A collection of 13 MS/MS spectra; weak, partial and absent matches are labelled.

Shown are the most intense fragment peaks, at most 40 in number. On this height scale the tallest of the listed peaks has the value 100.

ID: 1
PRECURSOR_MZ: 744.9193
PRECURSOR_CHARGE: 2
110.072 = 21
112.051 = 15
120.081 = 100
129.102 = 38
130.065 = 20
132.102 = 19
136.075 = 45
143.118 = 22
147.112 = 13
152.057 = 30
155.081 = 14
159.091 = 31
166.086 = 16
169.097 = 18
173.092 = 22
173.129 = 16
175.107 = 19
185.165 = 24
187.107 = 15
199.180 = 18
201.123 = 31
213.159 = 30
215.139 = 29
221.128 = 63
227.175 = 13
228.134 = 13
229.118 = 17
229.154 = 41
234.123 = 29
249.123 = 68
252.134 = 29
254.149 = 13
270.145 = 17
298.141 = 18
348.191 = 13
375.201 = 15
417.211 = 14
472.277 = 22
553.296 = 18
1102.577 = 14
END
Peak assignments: 175.11 [y(2) +VG], 249.12 [b(2) +TF], 348.19 [b(3) +V], 1102.58 [b(11)], 417.21 [b(4)-H2O], 221.13 [a(2)], 252.13 [int. TPA-H2O], 270.15 [int. TPA], 298.14 [int. PAE], 553.30 [int. PAEVGV], 120.08 [Imm-F]
Ranked matches:
- TFVSITPAEVGVLVG (tentative)
Measured neutral mass: 1487.824 Da

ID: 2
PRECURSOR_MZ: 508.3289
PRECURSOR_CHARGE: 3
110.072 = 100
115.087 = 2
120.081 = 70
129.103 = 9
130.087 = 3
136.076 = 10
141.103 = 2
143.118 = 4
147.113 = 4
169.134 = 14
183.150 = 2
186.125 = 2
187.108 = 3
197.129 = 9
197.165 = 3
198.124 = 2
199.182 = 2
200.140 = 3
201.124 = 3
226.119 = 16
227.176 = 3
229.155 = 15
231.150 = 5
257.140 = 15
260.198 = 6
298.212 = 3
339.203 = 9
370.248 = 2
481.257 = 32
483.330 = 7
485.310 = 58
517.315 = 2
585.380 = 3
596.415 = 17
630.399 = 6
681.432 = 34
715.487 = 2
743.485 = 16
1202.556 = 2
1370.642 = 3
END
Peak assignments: 147.11 [y(1) +K], 260.20 [y(2) +L], 485.31 [y(4) +PQ], 681.43 [y(6) +PV], 186.13 [b(1) +(cam)-K], 370.25 [b(3) +AI], 483.33 [b(4) +I], 596.42 [b(5) +I], 743.49 [b(6) +F], 129.10 [y(1)-H2O], 130.09 [y(1)-NH3], 715.49 [a(6)], 169.13 [int. VP-CO], 197.13 [int. VP], 198.12 [int. PQ-CO], 199.18 [int. II-CO], 226.12 [int. PQ], 227.18 [int. II], 298.21 [int. AII], 339.20 [int. PQL], 120.08 [Imm-F]
Ranked matches:
- (cam)-KAIIIFVPVPQLK (tentative)
- K(cam)AIIIFVPVPQLK (speculative)
Measured neutral mass: 1521.965 Da

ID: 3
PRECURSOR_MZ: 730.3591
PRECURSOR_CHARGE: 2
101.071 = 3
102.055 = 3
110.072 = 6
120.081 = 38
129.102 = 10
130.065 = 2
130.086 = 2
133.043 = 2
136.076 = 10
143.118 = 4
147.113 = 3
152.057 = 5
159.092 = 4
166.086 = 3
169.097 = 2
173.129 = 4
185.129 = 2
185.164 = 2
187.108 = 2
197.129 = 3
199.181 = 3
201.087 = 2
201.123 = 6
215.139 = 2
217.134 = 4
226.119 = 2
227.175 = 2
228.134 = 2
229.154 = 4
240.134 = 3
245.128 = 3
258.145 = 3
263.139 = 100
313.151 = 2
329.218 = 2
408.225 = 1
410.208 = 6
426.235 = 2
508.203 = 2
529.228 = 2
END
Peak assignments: 166.09 [y(1) +F], 263.14 [y(2) +P], 410.21 [y(3) +F], 201.12 [b(2) +LS], 258.15 [b(3) +G], 245.13 [y(2)-H2O], 240.13 [b(3)-H2O], 426.24 [b(5)-H2O], 173.13 [a(2)], 169.10 [int. VS-H2O], 187.11 [int. VS], 120.08 [Imm-F]
Ranked matches:
- LSGVSVSSDAFFPF (tentative)
Measured neutral mass: 1458.704 Da

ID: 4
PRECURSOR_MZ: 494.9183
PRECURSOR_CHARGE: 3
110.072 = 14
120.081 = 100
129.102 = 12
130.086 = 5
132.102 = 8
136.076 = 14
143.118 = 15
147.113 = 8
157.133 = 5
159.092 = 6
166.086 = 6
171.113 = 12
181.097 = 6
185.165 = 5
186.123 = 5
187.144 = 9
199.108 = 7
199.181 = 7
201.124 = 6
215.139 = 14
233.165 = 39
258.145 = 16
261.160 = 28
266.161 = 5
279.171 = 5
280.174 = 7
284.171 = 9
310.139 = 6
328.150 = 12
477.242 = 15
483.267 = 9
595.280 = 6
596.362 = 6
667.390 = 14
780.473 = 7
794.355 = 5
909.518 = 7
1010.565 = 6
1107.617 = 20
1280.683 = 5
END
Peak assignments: 477.24 [y(5)], 1280.68 [y(12)], 794.36 [b(7)]
Ranked matches:
- SDIDEIVLVGGSTR with a sodium ion in place of a proton (+21.982 Da); the site is not settled (tentative)
- TIWSHFKSSDFK (speculative)
Measured neutral mass: 1481.733 Da

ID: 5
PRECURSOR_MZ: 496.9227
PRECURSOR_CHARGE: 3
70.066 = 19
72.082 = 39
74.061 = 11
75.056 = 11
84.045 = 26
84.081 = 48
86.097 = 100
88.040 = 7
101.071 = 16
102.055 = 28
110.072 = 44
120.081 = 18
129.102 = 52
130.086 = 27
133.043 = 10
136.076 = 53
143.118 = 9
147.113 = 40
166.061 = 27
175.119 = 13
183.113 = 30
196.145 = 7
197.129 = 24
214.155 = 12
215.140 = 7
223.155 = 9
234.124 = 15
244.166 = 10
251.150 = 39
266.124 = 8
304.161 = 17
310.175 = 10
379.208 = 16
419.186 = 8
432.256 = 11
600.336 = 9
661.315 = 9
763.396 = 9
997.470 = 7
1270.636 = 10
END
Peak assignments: 147.11 [y(1) +K], 74.06 [y(1) 2+], 997.47 [y(8)], 251.15 [b(2) +IH], 379.21 [b(3) +Q], 129.10 [y(1)-H2O], 130.09 [y(1)-NH3], 223.16 [a(2)], 266.12 [int. HQ], 72.08 [Imm-V], 84.05 [Imm-E-H2O], 84.08 [Imm-K-NH3], 86.10 [Imm-L/I], 101.07 [Imm-Q], 102.06 [Imm-E], 110.07 [Imm-H], 136.08 [Imm-Y]
Ranked matches:
- IHQIEYAM(cam)EAVK (speculative)
Measured neutral mass: 1487.746 Da

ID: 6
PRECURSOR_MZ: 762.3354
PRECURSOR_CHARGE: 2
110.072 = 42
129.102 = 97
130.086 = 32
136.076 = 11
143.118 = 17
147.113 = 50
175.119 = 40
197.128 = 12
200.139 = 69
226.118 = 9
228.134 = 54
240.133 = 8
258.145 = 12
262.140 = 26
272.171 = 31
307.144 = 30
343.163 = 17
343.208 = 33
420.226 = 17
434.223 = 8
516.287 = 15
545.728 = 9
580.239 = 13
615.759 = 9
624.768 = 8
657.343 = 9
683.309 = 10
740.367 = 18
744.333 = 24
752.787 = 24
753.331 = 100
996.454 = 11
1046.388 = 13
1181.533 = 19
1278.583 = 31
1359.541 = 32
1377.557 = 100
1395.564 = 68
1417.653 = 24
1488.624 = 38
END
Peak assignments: 147.11 [y(1) +K], 434.22 [y(4) +SAE], 1046.39 [y(10)], 228.13 [b(2) +NI], 545.73 [b(10) 2+], 624.77 [b(12) 2+ +SA], 1377.56 [b(13) +E], 129.10 [y(1)-H2O], 130.09 [y(1)-NH3], 258.15 [y(2)-H2O], 580.24 [b(11)-H2O 2+], 615.76 [b(12)-H2O 2+], 1359.54 [b(13)-H2O], 200.14 [a(2)], 753.33 [precursor-H2O 2+], 110.07 [Imm-H]
Ranked matches:
- NIIHGSDSVESAEK, carrying a calcium ion in place of two protons (+37.947 Da) at an undetermined site (tentative)
Measured neutral mass: 1522.656 Da

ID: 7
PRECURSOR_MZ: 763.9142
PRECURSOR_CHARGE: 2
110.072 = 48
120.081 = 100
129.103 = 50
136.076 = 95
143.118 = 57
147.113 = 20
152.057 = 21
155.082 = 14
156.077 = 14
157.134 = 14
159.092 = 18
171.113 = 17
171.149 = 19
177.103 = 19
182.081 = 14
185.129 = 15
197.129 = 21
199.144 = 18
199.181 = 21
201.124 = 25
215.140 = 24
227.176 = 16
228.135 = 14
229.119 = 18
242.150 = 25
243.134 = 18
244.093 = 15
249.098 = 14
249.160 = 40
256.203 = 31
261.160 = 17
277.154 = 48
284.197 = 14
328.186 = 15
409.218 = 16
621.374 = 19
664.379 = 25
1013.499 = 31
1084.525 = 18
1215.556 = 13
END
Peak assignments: 156.08 [y(1) +H], 621.37 [y(6)], 277.15 [b(2) +YL], 249.16 [a(2)], 110.07 [Imm-H], 136.08 [Imm-Y]
Ranked matches:
- YLIATSEQPIAALH (speculative)
Measured neutral mass: 1525.814 Da

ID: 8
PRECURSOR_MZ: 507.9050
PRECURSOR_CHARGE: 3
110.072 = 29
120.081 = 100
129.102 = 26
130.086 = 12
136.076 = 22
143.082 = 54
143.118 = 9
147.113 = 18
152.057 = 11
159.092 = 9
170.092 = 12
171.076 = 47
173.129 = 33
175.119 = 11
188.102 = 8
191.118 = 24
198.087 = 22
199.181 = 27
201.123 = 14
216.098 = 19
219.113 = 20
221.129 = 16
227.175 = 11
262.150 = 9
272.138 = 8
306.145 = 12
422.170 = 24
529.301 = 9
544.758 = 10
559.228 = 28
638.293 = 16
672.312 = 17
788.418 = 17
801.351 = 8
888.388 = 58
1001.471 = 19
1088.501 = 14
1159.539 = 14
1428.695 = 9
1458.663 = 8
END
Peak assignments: 147.11 [y(1) +K], 422.17 [y(3) +C(cam)D], 559.23 [y(4) +H], 672.31 [y(5) +L], 801.35 [y(6) +E], 888.39 [y(7) +S], 1001.47 [y(8) +L], 1088.50 [y(9) +S], 544.76 [y(9) 2+], 1159.54 [y(10) +A], 216.10 [b(2) +(cam)-GT], 129.10 [y(1)-H2O], 130.09 [y(1)-NH3], 198.09 [b(2)-H2O], 188.10 [a(2)], 173.13 [int. SL-CO], 191.12 [int. FA-CO], 201.12 [int. SL], 219.11 [int. FA], 306.15 [int. FAS], 110.07 [Imm-H], 120.08 [Imm-F]
Ranked matches:
- (cam)-GTFASLSELHC(cam)DK (fair)
Measured neutral mass: 1520.693 Da

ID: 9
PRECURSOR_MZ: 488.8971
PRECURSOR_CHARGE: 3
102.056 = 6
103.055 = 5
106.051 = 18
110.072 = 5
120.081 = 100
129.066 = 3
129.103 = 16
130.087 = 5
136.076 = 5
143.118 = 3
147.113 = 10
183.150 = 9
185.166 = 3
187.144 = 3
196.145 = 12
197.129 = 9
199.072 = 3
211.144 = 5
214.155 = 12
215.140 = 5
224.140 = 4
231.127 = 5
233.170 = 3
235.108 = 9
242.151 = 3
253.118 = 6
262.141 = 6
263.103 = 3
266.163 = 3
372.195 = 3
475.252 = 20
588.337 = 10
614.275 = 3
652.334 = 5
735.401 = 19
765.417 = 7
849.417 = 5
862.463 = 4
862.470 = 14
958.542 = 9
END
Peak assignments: 106.05 [y(1) +S], 253.12 [y(2) +F], 266.16 [b(2) +KH], 849.42 [b(8)], 235.11 [y(2)-H2O], 102.06 [Imm-E], 110.07 [Imm-H], 120.08 [Imm-F]
Ranked matches:
- KHPDASVNFSEFS (fair)
Measured neutral mass: 1463.669 Da

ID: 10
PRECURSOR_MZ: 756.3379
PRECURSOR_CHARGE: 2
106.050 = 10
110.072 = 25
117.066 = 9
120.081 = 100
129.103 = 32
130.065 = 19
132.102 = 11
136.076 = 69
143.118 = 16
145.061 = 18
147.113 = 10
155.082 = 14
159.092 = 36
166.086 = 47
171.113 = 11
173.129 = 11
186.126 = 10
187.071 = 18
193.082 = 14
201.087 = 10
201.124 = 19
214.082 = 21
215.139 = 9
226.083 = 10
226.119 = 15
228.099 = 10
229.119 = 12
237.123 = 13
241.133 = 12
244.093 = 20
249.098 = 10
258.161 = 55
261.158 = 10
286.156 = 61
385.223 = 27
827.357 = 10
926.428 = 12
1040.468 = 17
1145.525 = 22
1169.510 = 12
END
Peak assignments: 106.05 [y(1) +S], 193.08 [y(2) +S], 286.16 [b(2) +WV], 385.22 [b(3) +V], 258.16 [a(2)], 226.08 [int. GEG-H2O], 244.09 [int. GEG], 136.08 [Imm-Y], 159.09 [Imm-W]
Ranked matches:
- WVVIGDENYGEGSS (tentative)
Measured neutral mass: 1510.661 Da

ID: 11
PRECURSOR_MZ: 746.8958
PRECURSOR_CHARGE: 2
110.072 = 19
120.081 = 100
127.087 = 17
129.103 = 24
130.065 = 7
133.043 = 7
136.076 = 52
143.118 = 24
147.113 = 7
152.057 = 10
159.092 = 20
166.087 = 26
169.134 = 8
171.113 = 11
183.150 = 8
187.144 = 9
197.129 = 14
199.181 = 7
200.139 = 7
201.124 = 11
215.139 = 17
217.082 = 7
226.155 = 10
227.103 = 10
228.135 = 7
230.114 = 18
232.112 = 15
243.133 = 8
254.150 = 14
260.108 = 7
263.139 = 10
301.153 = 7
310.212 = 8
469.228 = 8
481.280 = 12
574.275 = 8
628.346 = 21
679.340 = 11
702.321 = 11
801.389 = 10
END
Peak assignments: 166.09 [y(1) +F], 260.11 [b(2) +C(cam)V], 702.32 [b(6)], 801.39 [b(7) +V], 133.04 [a(1)], 232.11 [a(2)], 301.15 [int. TQA], 120.08 [Imm-F]
Ranked matches:
- C(cam)VQSNIVLLTQAF (tentative)
Measured neutral mass: 1491.777 Da

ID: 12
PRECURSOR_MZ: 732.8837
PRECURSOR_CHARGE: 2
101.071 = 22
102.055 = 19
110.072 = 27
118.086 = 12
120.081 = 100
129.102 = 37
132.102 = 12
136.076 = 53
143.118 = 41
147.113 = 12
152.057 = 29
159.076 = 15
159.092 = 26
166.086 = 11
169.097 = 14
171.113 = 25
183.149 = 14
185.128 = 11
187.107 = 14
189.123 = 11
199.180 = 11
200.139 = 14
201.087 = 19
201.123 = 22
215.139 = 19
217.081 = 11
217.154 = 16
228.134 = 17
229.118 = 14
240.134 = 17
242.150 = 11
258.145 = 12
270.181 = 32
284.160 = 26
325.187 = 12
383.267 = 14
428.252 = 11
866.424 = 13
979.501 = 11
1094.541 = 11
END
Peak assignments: 118.09 [y(1) +V], 217.15 [y(2) +V], 171.11 [b(2) +GI], 428.25 [b(5) +TGV], 270.18 [y(3)-H2O], 143.12 [a(2)], 240.13 [int. TGV-H2O], 258.15 [int. TGV], 120.08 [Imm-F]
Ranked matches:
- GITGVDLFGTTDAVV (fair)
Measured neutral mass: 1463.753 Da

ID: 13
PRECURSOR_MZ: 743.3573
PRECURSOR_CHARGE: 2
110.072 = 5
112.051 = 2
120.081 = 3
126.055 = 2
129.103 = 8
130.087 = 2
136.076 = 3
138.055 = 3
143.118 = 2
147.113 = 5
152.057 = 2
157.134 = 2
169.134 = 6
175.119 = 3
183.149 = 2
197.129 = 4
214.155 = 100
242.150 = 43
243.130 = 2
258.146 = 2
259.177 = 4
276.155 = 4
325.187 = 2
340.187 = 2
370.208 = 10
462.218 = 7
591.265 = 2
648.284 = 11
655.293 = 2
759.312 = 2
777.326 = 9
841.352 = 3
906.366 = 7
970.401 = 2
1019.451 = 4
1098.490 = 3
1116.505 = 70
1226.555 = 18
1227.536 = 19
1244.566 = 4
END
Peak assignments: 147.11 [y(1) +K], 276.16 [y(2) +E], 462.22 [y(4) +GE], 591.27 [y(5) +E], 648.28 [y(6) +G], 777.33 [y(7) +E], 906.37 [y(8) +E], 1019.45 [y(9) +L], 1116.51 [y(10) +P], 1244.57 [y(11) +Q], 242.15 [b(2) +(cam)-AL], 370.21 [b(3) +Q], 129.10 [y(1)-H2O], 130.09 [y(1)-NH3], 258.15 [y(2)-H2O], 759.31 [y(7)-H2O], 1098.49 [y(10)-H2O], 1226.56 [y(11)-H2O], 1227.54 [y(11)-NH3], 214.16 [a(2)], 340.19 [int. PLE], 655.29 [int. PLEEGE]
Ranked matches:
- (cam)-ALQPLEEGEGEEK (fair)
Measured neutral mass: 1484.700 Da

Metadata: In terms of species, the sample is from Mus musculus. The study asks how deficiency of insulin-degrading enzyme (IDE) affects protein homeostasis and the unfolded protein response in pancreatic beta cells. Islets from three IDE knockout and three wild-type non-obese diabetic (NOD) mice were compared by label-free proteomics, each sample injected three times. Islets (~100 per mouse) lysed in RIPA, ethanol-precipitated, reduced/alkylated (TCEP/CAA), trypsin digested; nanoLC on 50 cm C18 column, 180 min gradient, Q Exactive Plus, top-10 data-dependent HCD, triplicate injections. Cleaved with trypsin. Processing: isotope clusters collapsed and converted to charge 1; other peaks left as measured.